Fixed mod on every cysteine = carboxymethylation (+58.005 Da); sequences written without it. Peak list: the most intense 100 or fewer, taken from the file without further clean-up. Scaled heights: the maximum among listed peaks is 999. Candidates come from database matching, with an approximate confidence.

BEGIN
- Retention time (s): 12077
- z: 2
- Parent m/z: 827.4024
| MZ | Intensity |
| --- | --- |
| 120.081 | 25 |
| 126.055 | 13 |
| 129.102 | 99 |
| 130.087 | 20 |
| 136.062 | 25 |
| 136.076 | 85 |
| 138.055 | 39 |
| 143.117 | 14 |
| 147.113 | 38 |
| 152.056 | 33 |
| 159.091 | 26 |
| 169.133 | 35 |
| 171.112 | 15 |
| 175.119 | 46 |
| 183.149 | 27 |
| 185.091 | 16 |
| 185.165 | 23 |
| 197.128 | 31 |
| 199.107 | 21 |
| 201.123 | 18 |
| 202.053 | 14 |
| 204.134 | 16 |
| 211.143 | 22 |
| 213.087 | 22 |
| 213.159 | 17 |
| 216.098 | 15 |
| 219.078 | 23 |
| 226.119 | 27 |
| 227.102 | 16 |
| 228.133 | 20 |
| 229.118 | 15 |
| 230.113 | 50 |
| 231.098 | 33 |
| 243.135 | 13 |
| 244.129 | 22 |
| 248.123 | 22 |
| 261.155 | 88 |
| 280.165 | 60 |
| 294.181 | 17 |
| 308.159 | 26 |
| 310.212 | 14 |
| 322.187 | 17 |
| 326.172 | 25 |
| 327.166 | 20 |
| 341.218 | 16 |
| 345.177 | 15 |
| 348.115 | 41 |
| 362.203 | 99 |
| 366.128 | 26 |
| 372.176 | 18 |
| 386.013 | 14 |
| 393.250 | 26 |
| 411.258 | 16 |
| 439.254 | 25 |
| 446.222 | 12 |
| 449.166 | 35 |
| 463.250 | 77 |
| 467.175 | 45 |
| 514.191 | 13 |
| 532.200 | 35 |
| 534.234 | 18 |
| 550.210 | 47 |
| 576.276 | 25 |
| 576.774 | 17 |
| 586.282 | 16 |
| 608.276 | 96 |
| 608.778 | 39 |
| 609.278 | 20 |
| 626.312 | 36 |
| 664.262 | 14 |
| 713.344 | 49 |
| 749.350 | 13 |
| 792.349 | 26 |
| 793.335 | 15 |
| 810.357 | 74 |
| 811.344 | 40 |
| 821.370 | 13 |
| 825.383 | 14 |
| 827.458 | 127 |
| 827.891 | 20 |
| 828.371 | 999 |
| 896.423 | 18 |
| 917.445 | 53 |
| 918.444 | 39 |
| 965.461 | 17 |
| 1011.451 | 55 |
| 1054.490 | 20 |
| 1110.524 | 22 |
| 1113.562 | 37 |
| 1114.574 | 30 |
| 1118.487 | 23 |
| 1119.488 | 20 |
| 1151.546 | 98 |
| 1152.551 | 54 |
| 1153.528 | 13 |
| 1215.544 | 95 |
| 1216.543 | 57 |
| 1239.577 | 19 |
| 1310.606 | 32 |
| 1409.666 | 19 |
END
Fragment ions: 175.119 = y1 +R, 534.234 = y4 +PM[+15.9949]D, 821.370 = y6 +TW, 1118.487 = y9 +PEA, 1215.544 = y10 +P, 608.276 = y10++, 227.102 = b2 +EP, 326.172 = b3 +V, 439.254 = b4 +L, 1054.490 = y9-CH4SO, 1151.546 = y10-CH4SO, 576.276 = y10-CH4SO++, 1310.606 = y11-H2O, 308.159 = b3-H2O, 199.107 = a2, 411.258 = a4, 159.091 = imm W, 576.774 = y10-CH4SO++ iso1, 608.778 = y10++ iso1, 609.278 = y10++ iso2, 1119.488 = y9 iso1, 1152.551 = y10-CH4SO iso1, 1216.543 = y10 iso1
Peptide matches: {"EPVLPPEATWPM[+15.9949]DR": "secure, 99%"}
Theoretical neutral mass: 1652.7868 Da; Precursor error: +2.1 ppm; Backbone bonds with an ion: 7 of 13; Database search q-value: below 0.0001; Precursor neutral mass: 1652.790 Da; Stretches of unproven order: E1-P2, P6-A8, T9-W10, P11-D13

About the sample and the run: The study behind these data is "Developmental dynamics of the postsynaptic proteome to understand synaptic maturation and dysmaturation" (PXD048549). The study covers Callithrix jacchus and Mus musculus. The study tracks how the protein composition of the postsynaptic density changes during brain development in mice (2 to 12 weeks) and common marmosets (0 to 24 months) using label-free proteomics of purified postsynaptic density fractions. This dataset holds a single marmoset brain run, so it supports no within-dataset comparison. Experimental condition: health: normal; time: adult; extract: postsynaptic density fraction. The proteins underwent trypsin digestion. Tandem mass spectra were obtained on Q Exactive HF-X by means of HCD fragmentation.